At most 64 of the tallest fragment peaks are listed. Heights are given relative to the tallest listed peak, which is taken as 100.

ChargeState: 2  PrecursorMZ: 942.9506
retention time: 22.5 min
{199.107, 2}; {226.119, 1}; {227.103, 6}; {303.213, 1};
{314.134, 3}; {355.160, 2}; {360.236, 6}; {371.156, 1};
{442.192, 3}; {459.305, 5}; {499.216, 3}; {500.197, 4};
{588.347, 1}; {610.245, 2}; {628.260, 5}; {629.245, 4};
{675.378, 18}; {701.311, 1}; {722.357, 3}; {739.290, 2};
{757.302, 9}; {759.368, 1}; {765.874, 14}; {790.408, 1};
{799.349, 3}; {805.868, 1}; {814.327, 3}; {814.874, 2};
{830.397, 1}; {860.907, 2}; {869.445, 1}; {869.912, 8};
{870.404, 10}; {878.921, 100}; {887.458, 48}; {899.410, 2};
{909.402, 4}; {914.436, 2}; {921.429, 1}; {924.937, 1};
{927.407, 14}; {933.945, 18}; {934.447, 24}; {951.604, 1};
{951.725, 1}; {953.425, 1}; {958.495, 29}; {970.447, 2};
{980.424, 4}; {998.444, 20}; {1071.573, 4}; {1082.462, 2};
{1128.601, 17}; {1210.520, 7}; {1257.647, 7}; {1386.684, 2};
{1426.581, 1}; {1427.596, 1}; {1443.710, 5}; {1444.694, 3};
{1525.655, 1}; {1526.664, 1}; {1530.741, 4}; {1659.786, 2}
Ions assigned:
m/z 303.21: y2 +RK
m/z 360.24: y3 +G
m/z 459.31: y4 +V
m/z 588.35: y5 +E
m/z 675.38: y6 +S
m/z 790.41: y7 +D
m/z 887.46: y8 +P
m/z 958.50: y9 +A
m/z 1071.57: y10 +L
m/z 1128.60: y11 +G
m/z 1257.65: y12 +E
m/z 1386.68: y13 +E
m/z 1443.71: y14 +G
m/z 722.36: y14++
m/z 1530.74: y15 +S
m/z 765.87: y15++
m/z 1659.79: y16 +E
m/z 830.40: y16++
m/z 878.92: y17++ +P
m/z 914.44: y18++ +A
m/z 226.12: b3 +GAP
m/z 355.16: b4 +E
m/z 442.19: b5 +S
m/z 499.22: b6 +G
m/z 628.26: b7 +E
m/z 757.30: b8 +E
m/z 814.33: b9 +G
m/z 927.41: b10 +L
m/z 998.44: b11 +A
m/z 1210.52: b13 +PD
m/z 1525.66: b16 +SEV
m/z 869.45: y8-H2O
m/z 870.40: y17-NH3++
m/z 610.25: b7-H2O
m/z 739.29: b8-H2O
m/z 909.40: b10-H2O
m/z 980.42: b11-H2O
m/z 899.41: a10
m/z 970.45: a11
m/z 933.95: precursor-H2O++
m/z 934.45: precursor-NH3++
m/z 199.11: internal PE-CO
m/z 227.10: internal PE
m/z 314.13: internal PES
m/z 371.16: internal PESG
m/z 500.20: internal PESGE
m/z 629.25: internal PESGEE
m/z 1526.66: b16 M+1
Ranking:
  GAPESGEEGLAPDSEVGRK (almost certain, 99%)
Chemical formula: C77H125N23O32; Share of listed intensity explained: 93%; Backbone bonds with an ion: 17 of 18

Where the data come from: Experimental condition: run type: standard. Fragmentation was carried out by HCD. Sample: chemically synthesised peptides.